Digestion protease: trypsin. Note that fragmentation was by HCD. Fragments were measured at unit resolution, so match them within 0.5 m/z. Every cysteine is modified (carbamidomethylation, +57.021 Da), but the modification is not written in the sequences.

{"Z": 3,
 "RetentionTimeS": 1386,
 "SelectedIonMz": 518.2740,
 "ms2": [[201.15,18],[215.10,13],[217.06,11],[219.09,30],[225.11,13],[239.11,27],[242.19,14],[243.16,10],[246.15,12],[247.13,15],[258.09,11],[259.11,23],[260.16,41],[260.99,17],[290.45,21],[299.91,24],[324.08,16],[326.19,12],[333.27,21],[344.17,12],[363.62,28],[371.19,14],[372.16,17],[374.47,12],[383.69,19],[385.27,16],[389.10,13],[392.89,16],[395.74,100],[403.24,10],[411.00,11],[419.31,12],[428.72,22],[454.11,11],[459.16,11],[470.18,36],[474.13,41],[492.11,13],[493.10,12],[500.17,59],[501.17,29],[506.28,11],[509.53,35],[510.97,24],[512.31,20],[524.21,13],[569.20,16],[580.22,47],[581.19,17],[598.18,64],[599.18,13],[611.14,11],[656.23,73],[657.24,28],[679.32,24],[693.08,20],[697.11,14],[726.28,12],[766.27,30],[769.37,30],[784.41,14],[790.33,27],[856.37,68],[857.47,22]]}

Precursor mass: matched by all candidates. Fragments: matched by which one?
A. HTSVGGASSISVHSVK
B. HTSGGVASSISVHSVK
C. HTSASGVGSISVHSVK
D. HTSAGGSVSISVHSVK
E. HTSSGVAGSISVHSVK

Select D (HTSAGGSVSISVHSVK). Compare the matched b and y ions: 16 for A, 16 for B, 17 for C, 20 for D and 16 for E.

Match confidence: very high
Ion assignments:
m/z 239.11: b2
m/z 246.15: y2
m/z 333.27: y3
m/z 385.27: y7²⁺
m/z 392.89: b9²⁺
m/z 428.72: y8²⁺
m/z 454.11: b5
m/z 470.18: y4
m/z 569.20: y5
m/z 598.18: b7
m/z 599.18: b7 iso1
m/z 656.23: y6
m/z 657.24: y6 iso1
m/z 766.27: b9-H2O
m/z 769.37: y7
m/z 856.37: y8
m/z 857.47: y8 iso1